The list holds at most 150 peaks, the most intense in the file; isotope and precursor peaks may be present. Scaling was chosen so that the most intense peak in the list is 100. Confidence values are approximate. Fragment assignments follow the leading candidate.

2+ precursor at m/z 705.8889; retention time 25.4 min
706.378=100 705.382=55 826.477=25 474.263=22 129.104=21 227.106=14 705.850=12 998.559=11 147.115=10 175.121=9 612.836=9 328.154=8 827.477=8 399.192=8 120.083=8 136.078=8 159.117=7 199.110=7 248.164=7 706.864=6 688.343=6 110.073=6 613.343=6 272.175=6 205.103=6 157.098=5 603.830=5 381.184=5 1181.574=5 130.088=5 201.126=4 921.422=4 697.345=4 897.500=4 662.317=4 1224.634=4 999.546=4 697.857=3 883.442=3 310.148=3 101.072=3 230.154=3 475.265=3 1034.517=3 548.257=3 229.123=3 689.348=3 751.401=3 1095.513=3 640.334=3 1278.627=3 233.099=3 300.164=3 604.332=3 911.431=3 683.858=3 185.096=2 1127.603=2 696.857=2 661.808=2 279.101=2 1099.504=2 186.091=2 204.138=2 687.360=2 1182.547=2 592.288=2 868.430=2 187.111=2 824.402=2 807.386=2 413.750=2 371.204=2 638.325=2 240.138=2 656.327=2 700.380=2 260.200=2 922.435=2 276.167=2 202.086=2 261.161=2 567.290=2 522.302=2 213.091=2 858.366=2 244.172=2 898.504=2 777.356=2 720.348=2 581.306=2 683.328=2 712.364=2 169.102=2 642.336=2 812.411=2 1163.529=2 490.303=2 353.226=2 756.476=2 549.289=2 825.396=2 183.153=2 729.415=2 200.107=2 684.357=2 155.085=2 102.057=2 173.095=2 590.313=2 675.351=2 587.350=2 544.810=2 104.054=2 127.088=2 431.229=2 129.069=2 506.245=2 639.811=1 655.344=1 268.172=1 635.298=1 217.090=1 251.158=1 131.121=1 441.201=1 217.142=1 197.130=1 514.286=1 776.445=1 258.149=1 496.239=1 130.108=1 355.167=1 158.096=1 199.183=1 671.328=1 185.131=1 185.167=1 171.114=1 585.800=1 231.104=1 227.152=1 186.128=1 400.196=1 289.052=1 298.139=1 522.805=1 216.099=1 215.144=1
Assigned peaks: 147.12 y1, 248.16 y2, 474.26 y4, 587.35 y5, 729.42 y7, 826.48 y8, 413.75 y8++, 897.50 y9, 998.56 y10, 1127.60 y11, 1224.63 y12, 612.84 y12++, 187.11 b2, 824.40 b9, 129.10 y1-H2O, 130.09 y1-NH3, 230.15 y2-H2O, 603.83 y12-H2O++, 169.10 b2-H2O, 496.24 b5-H2O, 567.29 b6-H2O, 159.12 a2, 240.14 int APA, 328.15 int PET, 399.19 int PETA, 102.06 Imm-E, 130.11 y1-H2O 13C, 400.20 int PETA 13C, 475.27 y4 13C, 604.33 y12-H2O++ 13C, 613.34 y12++ 13C, 827.48 y8 13C, 898.50 y9 13C
Interpretation: SVPETAPAAIPETK (confidence 99%)
Modified residues: none | Chemical formula: C62H103N15O22 | Monoisotopic mass: 1409.7402 Da | Mass error: +16.3 ppm | Intensity explained: 30% | Bond coverage: 10 of 13 | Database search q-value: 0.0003 | From protein: Double-stranded RNA-specific adenosine deaminase (ADAR, P55265) | Protein positions: 371-384

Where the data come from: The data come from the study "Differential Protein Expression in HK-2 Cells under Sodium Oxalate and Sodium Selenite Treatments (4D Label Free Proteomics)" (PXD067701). The sample was taken from Homo sapiens. The sample: strain: HK-2; material: cells; treatment: sodium oxalate. Proteolysis was carried out with trypsin. Note that the data were acquired on Q Exactive with HCD fragmentation.